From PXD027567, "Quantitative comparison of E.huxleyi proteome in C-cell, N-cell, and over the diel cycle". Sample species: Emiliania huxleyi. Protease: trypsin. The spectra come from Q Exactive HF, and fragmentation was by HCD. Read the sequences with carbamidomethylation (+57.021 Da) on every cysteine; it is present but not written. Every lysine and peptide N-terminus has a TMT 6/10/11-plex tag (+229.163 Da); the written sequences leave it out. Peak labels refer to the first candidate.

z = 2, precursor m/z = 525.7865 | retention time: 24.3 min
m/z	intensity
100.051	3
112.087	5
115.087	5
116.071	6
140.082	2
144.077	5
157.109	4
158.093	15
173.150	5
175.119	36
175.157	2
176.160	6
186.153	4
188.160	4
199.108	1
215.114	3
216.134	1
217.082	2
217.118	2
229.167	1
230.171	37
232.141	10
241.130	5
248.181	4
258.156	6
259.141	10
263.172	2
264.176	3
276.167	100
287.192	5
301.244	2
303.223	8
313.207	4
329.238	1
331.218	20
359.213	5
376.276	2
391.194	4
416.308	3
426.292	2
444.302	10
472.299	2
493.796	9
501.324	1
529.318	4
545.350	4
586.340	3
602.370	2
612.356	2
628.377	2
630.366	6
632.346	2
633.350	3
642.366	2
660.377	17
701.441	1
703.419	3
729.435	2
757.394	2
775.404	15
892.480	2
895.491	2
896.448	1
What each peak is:
| m/z | ion |
|---|---|
| 175.119 | y1 |
| 276.167 | y2 |
| 391.194 | y3 |
| 331.218 | b1 |
| 444.302 | b2 |
| 545.350 | b3 |
| 660.377 | b4 |
| 775.404 | b5 |
| 157.109 | y1-H2O |
| 158.093 | y1-NH3 |
| 258.156 | y2-H2O |
| 259.141 | y2-NH3 |
| 426.292 | b2-H2O |
| 642.366 | b4-H2O |
| 757.394 | b5-H2O |
| 303.223 | a1 |
| 416.308 | a2 |
| 217.082 | internal TD |
| 112.087 | imm(R-NH3) |
| 230.171 | cleaved tag |
Proposed sequence: TITDDTR
Chance of being right: 0.99
Mods: only the fixed ones
Molecular formula: C40[13C]4H76N11[15N]O17
Precursor error: +2.7 ppm
Cleavages seen: 6 of 6
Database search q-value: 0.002